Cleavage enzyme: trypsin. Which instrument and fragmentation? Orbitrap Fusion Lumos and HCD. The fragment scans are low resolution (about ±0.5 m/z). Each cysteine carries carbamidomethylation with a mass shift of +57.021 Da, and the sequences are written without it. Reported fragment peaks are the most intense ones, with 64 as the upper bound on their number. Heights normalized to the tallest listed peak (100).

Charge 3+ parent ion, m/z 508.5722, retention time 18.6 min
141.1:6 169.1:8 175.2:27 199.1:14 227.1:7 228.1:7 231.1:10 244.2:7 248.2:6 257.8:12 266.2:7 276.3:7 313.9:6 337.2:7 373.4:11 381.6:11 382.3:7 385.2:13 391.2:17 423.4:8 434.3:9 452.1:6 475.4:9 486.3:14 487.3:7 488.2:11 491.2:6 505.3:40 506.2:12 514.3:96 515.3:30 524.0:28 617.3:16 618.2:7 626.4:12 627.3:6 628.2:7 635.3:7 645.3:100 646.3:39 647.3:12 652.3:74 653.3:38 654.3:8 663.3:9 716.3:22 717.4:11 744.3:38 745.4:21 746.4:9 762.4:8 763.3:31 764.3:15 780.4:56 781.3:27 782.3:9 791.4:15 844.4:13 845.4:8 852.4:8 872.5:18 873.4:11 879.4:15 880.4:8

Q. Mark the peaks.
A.
175.2 y1
257.8 b4++
385.2 b3
391.2 y3
488.2 y4-NH3
505.3 y4
506.2 y4 M+1
514.3 b4
515.3 b4 M+1
617.3 a5
628.2 b5-NH3
635.3 y5-NH3
645.3 b5
646.3 b5 M+1
652.3 y5
653.3 y5 M+1
744.3 b6
745.4 b6 M+1
762.4 y6-H2O
780.4 y6
781.3 y6 M+1
872.5 b7
873.4 b7 M+1
879.4 y7
880.4 y7 M+1

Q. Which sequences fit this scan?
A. RNNEMVQFNTDR - very strong, 99%

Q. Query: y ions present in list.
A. y1, y3, y4, y5, y6 and y7.

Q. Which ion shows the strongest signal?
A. The identity of the m/z 645.3 peak is b5: the first 5 residues (RNNEM), charge 1+.